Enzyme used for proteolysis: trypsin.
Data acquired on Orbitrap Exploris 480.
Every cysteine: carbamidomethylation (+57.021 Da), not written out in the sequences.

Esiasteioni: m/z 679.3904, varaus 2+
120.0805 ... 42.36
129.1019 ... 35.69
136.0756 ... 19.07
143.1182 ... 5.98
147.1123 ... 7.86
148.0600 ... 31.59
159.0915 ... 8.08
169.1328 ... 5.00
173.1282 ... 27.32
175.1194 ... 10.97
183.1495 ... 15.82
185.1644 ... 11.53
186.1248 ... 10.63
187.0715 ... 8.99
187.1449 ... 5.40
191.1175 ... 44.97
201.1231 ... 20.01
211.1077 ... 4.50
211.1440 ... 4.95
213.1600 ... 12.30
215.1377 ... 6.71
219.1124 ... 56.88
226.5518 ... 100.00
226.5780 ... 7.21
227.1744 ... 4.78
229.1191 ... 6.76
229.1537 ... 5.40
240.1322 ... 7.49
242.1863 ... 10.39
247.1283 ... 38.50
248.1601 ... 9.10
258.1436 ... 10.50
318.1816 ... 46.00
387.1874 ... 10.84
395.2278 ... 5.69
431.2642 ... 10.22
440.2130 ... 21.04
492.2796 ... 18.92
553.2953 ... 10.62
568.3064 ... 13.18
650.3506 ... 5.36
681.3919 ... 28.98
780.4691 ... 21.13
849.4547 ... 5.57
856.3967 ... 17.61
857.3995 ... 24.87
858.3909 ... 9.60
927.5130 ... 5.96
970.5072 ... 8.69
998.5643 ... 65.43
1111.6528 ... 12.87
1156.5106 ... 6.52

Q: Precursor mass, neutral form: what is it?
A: 1356.766 Da, obtained as 2 × (m/z − 1.00728).

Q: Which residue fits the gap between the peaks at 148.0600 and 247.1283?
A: Gap: 99.0683 | Match: valine (V) | Residue mass: 99.0684

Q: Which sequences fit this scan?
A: AFVIKPINDIVE
Estimated probability: 0.99

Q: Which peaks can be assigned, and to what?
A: 120.0805 (imm. F), 148.0600 (y1), 191.1175 (a2), 219.1124 (b2), 229.1191 (y2-H2O), 247.1283 (y2), 318.1816 (b3), 431.2642 (b4), 440.2130 (int. PIND), 553.2953 (int. PINDI), 927.5130 (y8), 998.5643 (b9), 1111.6528 (b10)

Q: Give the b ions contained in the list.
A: b2, b3, b4, b9 and b10.